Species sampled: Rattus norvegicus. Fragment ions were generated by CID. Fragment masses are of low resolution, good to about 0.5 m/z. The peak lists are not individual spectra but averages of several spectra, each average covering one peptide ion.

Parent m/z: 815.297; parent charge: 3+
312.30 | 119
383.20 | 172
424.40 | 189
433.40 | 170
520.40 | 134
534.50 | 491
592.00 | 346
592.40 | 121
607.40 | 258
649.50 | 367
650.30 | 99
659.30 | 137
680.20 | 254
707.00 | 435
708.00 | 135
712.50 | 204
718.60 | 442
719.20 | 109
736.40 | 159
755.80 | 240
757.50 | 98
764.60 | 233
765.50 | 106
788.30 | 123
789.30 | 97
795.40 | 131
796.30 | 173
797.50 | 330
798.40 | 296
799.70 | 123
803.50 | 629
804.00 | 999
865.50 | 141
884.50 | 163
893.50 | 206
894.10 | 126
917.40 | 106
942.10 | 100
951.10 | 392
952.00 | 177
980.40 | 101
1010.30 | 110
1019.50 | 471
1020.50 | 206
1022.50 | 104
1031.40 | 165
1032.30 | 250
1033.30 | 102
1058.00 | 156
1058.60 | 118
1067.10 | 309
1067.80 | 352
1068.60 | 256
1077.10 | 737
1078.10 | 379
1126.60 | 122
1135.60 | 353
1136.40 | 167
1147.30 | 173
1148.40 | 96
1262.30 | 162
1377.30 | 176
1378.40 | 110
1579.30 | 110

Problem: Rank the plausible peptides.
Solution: YQDHDEEDDDDSDEESHAHR, 99%

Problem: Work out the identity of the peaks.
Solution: 312.30 (y2), 383.20 (y3), 433.40 (y7++ or y11+++), 520.40 (y4), 534.50 (y9++), 592.00 (y10++), 607.40 (y5), 649.50 (y11++), 659.30 (b5), 680.20 (y17+++ or b11-H2O++), 707.00 (y12++), 718.60 (y18+++), 736.40 (y6), 757.50 (b19+++), 764.60 (y13++), 788.30 (b6), 865.50 (y7), 884.50 (y15-H2O++), 893.50 (y15++), 917.40 (b7), 951.10 (y16++), 980.40 (y8), 1019.50 (y17++), 1022.50 (b17-H2O++), 1031.40 (b17++), 1032.30 (b8), 1033.30 (b8 isotope), 1058.00 (b18-H2O++), 1067.10 (b18++), 1067.80 (y9 or y18-H2O++), 1077.10 (y18++), 1126.60 (b19-H2O++), 1135.60 (b19++), 1147.30 (b9), 1148.40 (b9 isotope), 1262.30 (b10), 1377.30 (b11), 1378.40 (b11 isotope)

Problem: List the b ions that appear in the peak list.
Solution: b5, b6, b7, b8, b9, b10, b11, b17, b18 and b19.